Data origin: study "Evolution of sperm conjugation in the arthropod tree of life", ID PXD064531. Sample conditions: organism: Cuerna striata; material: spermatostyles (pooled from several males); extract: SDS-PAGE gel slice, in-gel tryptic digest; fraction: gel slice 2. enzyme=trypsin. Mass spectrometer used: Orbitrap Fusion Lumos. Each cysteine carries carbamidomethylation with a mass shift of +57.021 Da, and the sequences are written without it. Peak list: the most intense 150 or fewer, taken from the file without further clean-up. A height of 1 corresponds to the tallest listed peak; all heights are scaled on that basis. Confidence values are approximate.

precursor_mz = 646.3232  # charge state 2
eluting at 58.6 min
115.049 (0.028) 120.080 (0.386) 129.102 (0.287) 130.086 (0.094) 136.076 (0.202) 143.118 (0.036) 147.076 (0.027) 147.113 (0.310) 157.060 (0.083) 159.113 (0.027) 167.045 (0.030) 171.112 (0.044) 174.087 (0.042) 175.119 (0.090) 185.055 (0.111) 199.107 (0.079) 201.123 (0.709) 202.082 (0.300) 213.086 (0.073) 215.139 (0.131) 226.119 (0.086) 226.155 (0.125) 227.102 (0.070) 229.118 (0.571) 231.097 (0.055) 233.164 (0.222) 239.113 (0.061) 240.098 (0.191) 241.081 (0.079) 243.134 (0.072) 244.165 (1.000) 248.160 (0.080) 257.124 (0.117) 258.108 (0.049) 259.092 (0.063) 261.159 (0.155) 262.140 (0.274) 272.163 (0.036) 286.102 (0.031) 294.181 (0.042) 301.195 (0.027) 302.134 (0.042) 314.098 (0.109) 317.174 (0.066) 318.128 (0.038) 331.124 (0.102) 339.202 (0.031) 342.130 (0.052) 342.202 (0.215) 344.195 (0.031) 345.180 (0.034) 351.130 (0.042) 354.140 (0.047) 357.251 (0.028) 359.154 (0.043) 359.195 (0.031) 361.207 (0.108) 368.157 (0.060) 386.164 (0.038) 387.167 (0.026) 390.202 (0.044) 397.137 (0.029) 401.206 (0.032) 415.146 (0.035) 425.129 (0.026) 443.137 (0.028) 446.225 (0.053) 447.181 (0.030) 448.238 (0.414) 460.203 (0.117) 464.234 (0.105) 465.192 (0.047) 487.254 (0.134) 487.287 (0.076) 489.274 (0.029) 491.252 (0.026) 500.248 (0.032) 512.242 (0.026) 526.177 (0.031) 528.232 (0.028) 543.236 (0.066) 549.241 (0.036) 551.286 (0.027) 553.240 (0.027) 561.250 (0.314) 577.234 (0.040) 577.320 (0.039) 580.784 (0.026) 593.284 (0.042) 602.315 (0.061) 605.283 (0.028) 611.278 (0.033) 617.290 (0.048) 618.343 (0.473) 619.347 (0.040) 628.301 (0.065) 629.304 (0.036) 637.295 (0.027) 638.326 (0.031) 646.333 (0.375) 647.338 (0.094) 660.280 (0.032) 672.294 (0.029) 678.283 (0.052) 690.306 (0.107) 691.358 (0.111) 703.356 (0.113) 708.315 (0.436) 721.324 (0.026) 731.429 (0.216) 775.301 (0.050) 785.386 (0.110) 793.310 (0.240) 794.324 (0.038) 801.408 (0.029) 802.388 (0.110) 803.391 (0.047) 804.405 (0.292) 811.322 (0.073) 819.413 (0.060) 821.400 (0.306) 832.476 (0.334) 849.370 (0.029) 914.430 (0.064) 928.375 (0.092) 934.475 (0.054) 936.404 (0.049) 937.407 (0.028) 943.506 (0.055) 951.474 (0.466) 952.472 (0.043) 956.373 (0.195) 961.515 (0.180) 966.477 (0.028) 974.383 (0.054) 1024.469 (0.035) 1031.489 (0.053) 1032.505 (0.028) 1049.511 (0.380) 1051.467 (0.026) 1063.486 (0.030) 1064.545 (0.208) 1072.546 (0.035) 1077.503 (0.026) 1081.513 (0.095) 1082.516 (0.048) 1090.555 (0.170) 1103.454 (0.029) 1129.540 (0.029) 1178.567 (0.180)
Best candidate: SNEETLGISVDK
Est. probability: 99%
Could also be: none in contention
Mods: none
Theoretical neutral mass: 1290.6303 Da
Mass error: +1.2 ppm
Matched intensity: 23%
Backbone bonds with an ion: 9 of 11
Protein match: Uncharacterized protein (g.37678, A0A1B6F2Y0)
Measured neutral mass: 1290.632 Da
Peak annotations: y1 (147.113); y2 (262.140); y3 (361.207); y4 (448.238); y6 (618.343); y7 (731.429); y8 (832.476); y9 (961.515); y10 (1090.555); b2 (202.082); b3 (331.124); y1-H2O (129.102); y1-NH3 (130.086); y9-H2O (943.506); y10-H2O (1072.546); b2-NH3 (185.055); b3-NH3 (314.098); b4-NH3 (443.137); a2 (174.087); internal SVD (302.134); y6 isotope (619.347)
Looks chimeric with: EEAQHTDYFQNLSETK (3+, m/z 647.29): y2 (248.160); b2 (259.092); y4 (464.234); y5 (577.320); y6 (691.358); b7 (811.322); y7 (819.413); b8 (974.383)